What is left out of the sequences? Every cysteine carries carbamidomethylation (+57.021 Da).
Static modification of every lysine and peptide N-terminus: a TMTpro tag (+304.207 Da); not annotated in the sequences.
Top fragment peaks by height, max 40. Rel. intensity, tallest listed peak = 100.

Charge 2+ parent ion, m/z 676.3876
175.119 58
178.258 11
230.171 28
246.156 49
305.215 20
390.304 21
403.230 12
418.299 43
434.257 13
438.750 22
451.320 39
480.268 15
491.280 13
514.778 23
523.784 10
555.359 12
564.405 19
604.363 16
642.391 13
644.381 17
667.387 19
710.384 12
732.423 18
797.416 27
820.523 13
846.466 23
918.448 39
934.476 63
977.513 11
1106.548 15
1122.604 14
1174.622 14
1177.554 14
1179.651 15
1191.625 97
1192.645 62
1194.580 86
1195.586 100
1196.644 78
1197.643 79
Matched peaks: y(1) 175.119, intact tag 305.215, a(1) 390.304, b(4)^2+ 403.230, b(1) 418.299, b(5)^2+ 438.750, b(6)-H2O^2+ 480.268, b(7)-H2O^2+ 523.784, b(2) 555.359, b(3) 642.391, precursor-H2O^2+ 667.387, y(6) 710.384, y(7) 797.416, y(8) 934.476
Peptide: LHSYATSIR
Match confidence: 99%
Modifications: only the fixed ones
Elemental formula: C54[13C]7H99N15[15N]2O17
Theoretical neutral mass: 1350.7580 Da
Matched intensity: 28%
Bonds covered: 6 of 8
Protein's organism: Mus musculus
Order not fixed by the main ion series: T6-I8
Further peaks fit a co-eluting peptide: EGLQNMEAR/2 at m/z 676.35, with y(2) 246.156, b(2) 491.280, b(3) 604.363, b(4) 732.423, b(5) 846.466, y(8) 918.448, b(6) 977.513, b(7) 1106.548

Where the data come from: The sample was prepared from Mus musculus. The protease used was trypsin. MS2 spectra: HCD, acquired on Orbitrap Fusion Lumos.